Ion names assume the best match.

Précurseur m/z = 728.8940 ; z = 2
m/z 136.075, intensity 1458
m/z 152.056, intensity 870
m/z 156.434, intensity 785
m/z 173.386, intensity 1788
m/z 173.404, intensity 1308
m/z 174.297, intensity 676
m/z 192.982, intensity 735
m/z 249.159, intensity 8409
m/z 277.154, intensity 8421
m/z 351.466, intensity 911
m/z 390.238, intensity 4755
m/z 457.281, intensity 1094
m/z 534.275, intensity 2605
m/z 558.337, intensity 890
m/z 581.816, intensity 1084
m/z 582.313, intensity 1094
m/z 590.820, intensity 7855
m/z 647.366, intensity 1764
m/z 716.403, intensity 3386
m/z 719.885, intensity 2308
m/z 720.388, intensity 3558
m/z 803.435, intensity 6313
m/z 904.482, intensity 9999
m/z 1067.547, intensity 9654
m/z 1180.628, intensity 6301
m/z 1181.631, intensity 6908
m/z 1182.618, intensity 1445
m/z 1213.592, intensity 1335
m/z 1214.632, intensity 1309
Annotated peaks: y5 (558.337), y7 (716.403), y8 (803.435), y9 (904.482), y10 (1067.547), y10^2 (534.275), y11 (1180.628), y11^2 (590.820), y12^2 (647.366), b2 (277.154), b3 (390.238), y11-H2O^2 (581.816), a2 (249.159), precursor-H2O^2 (719.885), Imm-Y (136.075), y11-H2O^2 isotope (582.313), precursor-H2O^2 isotope (720.388), y11 isotope (1181.631)
Best candidate: YILYTSGTTGRPK
Confidence: 99%
Chemical formula: C66H105N17O20 | Calculated mass: 1455.7722 Da | Precursor neutral mass: 1455.773 Da

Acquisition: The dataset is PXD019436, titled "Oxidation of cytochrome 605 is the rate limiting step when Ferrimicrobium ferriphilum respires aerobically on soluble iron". The material is from Ferrimicrobium acidiphilum DSM 19497. The sample: run type: fraction series; strain: DSM 19497; material: cells; fraction: basic reverse phase fraction 11. enzyme=trypsin. These are HCD spectra acquired on Orbitrap Fusion.